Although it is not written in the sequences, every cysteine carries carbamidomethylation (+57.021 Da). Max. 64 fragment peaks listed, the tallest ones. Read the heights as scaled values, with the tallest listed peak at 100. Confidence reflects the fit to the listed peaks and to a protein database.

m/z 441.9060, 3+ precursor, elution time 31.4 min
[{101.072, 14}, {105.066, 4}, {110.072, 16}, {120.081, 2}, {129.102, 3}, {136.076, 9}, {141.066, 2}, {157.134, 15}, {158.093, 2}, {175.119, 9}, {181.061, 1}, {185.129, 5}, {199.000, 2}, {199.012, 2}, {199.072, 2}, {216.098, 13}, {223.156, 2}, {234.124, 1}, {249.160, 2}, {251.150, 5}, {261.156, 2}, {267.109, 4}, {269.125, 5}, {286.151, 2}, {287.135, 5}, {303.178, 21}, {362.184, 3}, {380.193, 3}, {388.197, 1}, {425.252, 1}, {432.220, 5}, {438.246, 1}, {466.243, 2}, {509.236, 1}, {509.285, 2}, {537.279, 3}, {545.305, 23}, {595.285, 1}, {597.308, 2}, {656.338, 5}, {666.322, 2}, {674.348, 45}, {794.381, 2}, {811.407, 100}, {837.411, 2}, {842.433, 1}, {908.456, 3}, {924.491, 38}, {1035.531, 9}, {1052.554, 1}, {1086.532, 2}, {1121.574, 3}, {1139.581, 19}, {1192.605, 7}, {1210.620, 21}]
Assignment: IASQLHELEQR
Posterior probability: 0.99
Elemental formula: C56H94N18O19 | Theoretical neutral mass: 1322.6943 Da | Mass error: +1.4 ppm | Intensity explained: 88% | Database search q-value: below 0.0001 | Precursor neutral mass: 1322.696 Da | Stretches of unproven order: none
Fragment annotation: y6 = 811.407, y5 = 674.348, y7 = 924.491, y4 = 545.305, y2 = 303.178, y10 = 1210.620, y9 = 1139.581, H immonium = 110.072, a2 = 157.134, Q immonium = 101.072, internal SQ = 216.098, y8-NH3 = 1035.531, y1 = 175.119, y10-H2O = 1192.605, y3 = 432.220, internal ASQ-H2O = 269.125, b2 = 185.129, y5-H2O = 656.338, internal ASQ = 287.135, internal LH = 251.150, internal HE = 267.109, internal LHE = 380.193, y9-H2O = 1121.574, internal LHE-H2O = 362.184, internal SQLH = 466.243, y6-NH3 = 794.381, y1-NH3 = 158.093, internal LH-CO = 223.156, y2-NH3 = 286.151, internal HELE = 509.236, y8 = 1052.554

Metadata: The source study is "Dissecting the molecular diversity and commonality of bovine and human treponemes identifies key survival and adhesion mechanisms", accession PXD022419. Sample details: organism: Treponema phagedenis; material: cell pellet. Proteins were digested with trypsin. Run on Q Exactive.